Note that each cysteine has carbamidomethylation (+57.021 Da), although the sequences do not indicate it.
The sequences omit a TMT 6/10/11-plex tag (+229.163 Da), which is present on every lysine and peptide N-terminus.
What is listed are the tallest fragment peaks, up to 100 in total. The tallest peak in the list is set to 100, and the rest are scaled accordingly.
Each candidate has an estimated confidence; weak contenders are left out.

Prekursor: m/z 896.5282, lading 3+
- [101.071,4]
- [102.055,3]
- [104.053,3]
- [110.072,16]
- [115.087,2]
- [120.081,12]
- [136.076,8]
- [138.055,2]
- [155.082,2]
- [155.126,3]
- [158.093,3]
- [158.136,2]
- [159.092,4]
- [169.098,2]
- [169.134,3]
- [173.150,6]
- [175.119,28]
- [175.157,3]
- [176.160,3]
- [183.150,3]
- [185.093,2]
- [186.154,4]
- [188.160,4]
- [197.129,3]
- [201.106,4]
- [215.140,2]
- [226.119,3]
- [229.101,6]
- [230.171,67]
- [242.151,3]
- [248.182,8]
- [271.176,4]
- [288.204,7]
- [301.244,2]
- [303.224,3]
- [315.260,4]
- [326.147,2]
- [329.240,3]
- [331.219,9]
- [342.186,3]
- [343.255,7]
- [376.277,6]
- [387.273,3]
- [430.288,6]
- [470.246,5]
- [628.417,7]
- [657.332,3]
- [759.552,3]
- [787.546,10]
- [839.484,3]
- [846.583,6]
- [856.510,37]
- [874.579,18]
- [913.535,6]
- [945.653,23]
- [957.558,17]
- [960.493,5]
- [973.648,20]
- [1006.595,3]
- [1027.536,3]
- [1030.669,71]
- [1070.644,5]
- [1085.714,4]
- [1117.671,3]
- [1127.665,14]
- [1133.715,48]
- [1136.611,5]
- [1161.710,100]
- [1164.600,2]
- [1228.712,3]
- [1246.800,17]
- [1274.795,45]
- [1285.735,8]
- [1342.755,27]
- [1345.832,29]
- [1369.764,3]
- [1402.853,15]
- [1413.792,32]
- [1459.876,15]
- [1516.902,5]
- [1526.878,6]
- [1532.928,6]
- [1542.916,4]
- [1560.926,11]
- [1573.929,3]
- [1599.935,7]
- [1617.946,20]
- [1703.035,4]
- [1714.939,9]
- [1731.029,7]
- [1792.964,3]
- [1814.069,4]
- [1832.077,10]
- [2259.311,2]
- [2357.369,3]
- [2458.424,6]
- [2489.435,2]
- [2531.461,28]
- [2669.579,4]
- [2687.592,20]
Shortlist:
1) TVKSVGMIAGGTGITPMLQVIR (high, 99%)
PTMs: only the fixed ones
Theoretical neutral mass: 2686.5643 Da
Precursor mass error: -0.6 ppm
Matched intensity: 80%
Bonds covered: 19 of 21
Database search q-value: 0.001
From protein: NADH-cytochrome b5 reductase 3 (CYB5R3, P00387)
Location: 171-192
Observed mass: 2686.563 Da
Order not fixed by the main ion series: P16-M17, L18-Q19
What each peak is:
  175.119 y1
  288.204 y2
  387.273 y3
  628.417 y5
  856.510 y7
  957.558 y8
  1070.644 y9
  1127.665 y10
  1228.712 y11
  1285.735 y12
  1342.755 y13
  1413.792 y14
  1526.878 y15
  1714.939 y17
  2357.369 y21
  331.219 b1
  430.288 b2
  787.546 b3
  874.579 b4
  973.648 b5
  1030.669 b6
  1161.710 b7
  1274.795 b8
  1345.832 b9
  1402.853 b10
  1459.876 b11
  1560.926 b12
  1617.946 b13
  1731.029 b14
  1832.077 b15
  158.093 y1-NH3
  271.176 y2-NH3
  839.484 y7-NH3
  1542.916 b12-H2O
  1599.935 b13-H2O
  1814.069 b15-H2O
  303.224 a1
  759.552 a3
  846.583 a4
  945.653 a5
  1133.715 a7
  1246.800 a8
  1532.928 a12
  1703.035 a14
  2687.592 precursor
  197.129 int(IT-H2O)
  201.106 int(PM-CO)
  215.140 int(IT)
  229.101 int(PM)
  242.151 int(LQ)
  342.186 int(PML)
  470.246 int(PMLQ)
  101.071 imm(Q)
  104.053 imm(M)
  230.171 intact tag

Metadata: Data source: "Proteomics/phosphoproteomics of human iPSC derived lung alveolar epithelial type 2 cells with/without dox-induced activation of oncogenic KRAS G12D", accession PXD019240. Species sampled: Homo sapiens. Sample details: strain: iPSC line with NKX2-1 GFP and SFTPC tdTomato reporters; material: iPSC-derived alveolar epithelial type 2 cells; genotype: doxycycline-inducible KRAS G12D in AAVS1; extract: whole proteome; tmt mix: doxycycline vs vehicle. The digesting enzyme was trypsin. Run on Q Exactive HF-X. Fragment peaks have been charge-reduced to 1+ wherever their charge could be determined.